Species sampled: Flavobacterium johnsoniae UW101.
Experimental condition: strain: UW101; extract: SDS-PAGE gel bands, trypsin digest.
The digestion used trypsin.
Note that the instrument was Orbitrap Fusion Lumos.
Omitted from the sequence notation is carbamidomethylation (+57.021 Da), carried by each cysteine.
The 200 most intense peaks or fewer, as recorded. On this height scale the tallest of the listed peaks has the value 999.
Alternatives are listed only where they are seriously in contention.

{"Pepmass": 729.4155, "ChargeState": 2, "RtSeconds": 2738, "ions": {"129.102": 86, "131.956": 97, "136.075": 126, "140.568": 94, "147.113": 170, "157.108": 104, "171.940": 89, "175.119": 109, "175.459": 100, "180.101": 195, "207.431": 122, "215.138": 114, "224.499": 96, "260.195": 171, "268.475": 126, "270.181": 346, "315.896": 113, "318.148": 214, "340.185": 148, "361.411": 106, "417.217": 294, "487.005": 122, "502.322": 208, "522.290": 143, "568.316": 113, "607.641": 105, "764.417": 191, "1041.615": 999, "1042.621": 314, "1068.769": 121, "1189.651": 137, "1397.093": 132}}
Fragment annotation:
a(2) 129.102
y(1) 147.113
internal IT 215.138
y(2) 260.195
b(3) 270.181
internal GIM[+15.9949] 318.148
internal PEI 340.185
b(4) 417.217
y(4) 502.322
y(9) 1041.615
y(9) iso1 1042.621
Possible sequences:
1. VGIM[+15.9949]PEITVIELK (prob. 0.90)
Formula: C66H116N14O20S | Error: -3.2 ppm | Matched intensity: 55% | Backbone bonds with an ion: 5 of 12 | Source protein: Metallophosphoesterase (Fjoh_1623, A5FJG5) | Residues: 393-405 | Species: Flavobacterium johnsoniae | Measured neutral mass: 1456.816 Da | Stretches of unproven order: V1-I3, P5-V9, I10-E11